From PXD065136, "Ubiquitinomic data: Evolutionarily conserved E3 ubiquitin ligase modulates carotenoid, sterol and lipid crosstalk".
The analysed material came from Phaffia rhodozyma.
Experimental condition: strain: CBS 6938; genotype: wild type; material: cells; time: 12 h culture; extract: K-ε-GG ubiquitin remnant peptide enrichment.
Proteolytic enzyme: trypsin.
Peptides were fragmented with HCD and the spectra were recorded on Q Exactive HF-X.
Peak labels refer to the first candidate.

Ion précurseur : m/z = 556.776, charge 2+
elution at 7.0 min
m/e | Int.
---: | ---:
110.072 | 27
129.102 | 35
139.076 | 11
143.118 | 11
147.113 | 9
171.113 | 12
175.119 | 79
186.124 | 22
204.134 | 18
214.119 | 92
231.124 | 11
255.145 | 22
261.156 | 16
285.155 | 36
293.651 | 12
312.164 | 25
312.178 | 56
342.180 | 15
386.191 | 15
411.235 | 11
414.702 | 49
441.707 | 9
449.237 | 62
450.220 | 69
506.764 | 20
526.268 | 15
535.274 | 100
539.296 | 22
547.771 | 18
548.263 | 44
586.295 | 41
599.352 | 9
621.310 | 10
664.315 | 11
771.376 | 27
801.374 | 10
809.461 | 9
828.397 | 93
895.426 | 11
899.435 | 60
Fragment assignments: y1 (175.12), y2 (312.18), y3 (449.24), y4 (586.30), y6 (771.38), y6^2+ (386.19), y7 (828.40), y7^2+ (414.70), y8 (899.44), y8^2+ (450.22), y9^2+ (506.76), b2 (214.12), b3 (285.16), b4 (342.18), b7 (664.32), b8 (801.37), y8-NH3^2+ (441.71), a2 (186.12), prec-H2O^2+ (547.77), prec-NH3^2+ (548.26), imm. H (110.07)
Matches:
  (+43.01)-GLAGGQHHHR 0.90
Modified residues: carbamylation on the N-terminus
Molecular formula: C45H69N21O13
Explained intensity: 70%
Bond coverage: 8 of 9
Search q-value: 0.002
Source protein: 60s ribosomal protein l28 (A0A0F7SY71)
Residues: 33-42
Organism: Phaffia rhodozyma
Neutral mass: 1111.537 Da